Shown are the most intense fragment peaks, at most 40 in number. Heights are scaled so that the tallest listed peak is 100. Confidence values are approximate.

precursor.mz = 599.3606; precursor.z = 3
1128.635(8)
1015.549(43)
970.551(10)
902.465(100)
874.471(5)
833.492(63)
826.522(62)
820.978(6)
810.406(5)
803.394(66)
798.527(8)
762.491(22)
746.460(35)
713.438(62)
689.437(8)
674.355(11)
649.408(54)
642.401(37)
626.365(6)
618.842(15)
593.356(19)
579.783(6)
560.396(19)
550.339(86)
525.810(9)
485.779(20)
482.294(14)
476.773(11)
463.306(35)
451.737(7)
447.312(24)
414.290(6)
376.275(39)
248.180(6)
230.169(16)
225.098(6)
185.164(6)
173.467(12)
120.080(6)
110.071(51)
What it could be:
1. (tmt)-AILDAIHSGELAK(tmt) 99%
Modifications: a TMT 6/10/11-plex tag on the N-terminus and a TMT 6/10/11-plex tag on K13 | Chemical formula: C75[13C]8H140N18[15N]2O23 | Error: -0.5 ppm | Intensity explained: 52% | Cleavages seen: 10 of 12 | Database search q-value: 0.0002 | Neutral mass: 1795.060 Da | Order not fixed by the main ion series: A1-I2, L3-D4
Peak labels: {"110.071": "imm. H", "225.098": "internal HS", "230.169": "cleaved tag", "376.275": "y1", "414.290": "b2", "447.312": "y2", "476.773": "y7-H2O^2", "482.294": "b7^2", "485.779": "y7^2", "525.810": "b8^2", "560.396": "y3", "593.356": "prec-H2O^3", "618.842": "b10^2", "642.401": "b4", "689.437": "y4", "713.438": "b5", "746.460": "y5", "798.527": "a6", "826.522": "b6", "833.492": "y6", "970.551": "y7"}

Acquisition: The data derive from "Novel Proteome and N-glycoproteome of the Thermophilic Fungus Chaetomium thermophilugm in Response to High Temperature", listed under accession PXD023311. The specimen is from Thermochaetoides thermophila. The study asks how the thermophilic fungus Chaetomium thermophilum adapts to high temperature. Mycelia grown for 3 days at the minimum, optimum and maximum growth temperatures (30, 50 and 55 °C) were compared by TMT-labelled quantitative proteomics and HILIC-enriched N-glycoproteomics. Recorded for this sample: strain: CGMCC 3.17990; material: mycelium; medium: CCM medium; time: 3 days growth; temperature: 30, 50 and 55 °C mixed in one TMT set; fraction: 10. Digested with trypsin. Mass spectrometer Q Exactive Plus, fragmentation HCD.